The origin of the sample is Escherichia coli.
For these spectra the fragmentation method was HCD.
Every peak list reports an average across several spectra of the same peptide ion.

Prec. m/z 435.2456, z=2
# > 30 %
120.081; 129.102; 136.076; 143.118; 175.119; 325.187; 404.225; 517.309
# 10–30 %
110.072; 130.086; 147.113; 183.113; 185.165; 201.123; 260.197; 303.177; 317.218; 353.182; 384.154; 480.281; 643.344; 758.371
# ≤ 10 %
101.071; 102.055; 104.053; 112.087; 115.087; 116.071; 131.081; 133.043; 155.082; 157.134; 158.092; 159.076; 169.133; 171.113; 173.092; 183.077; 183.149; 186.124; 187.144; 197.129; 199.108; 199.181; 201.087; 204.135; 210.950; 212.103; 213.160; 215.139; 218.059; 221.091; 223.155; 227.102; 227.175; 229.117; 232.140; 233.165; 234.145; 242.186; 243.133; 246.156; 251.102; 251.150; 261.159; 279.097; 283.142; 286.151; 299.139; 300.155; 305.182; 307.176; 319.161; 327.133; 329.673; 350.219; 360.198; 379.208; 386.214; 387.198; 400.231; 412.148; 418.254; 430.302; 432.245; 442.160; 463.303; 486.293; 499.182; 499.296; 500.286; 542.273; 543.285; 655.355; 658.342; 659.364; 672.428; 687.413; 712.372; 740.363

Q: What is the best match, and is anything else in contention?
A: {"Q(-17.03)AGIITGAR": "very high"}

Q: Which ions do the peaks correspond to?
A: imm(R-NH3) (112.087), a2 (155.082), y1-NH3 (158.092), y1 (175.119), b2 (183.077), a3 (212.103), y2 (246.156), y3-NH3 (286.151), y3 (303.177), a4 (325.187), b4 (353.182), y4-H2O (386.214), y4-NH3 (387.198), y4 (404.225), y5-H2O (499.296), y5-NH3 (500.286), y5 (517.309), y7 (687.413)

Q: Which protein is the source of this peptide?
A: Regulatory protein AsnC (asnC, P0ACI6), residues 48 to 56.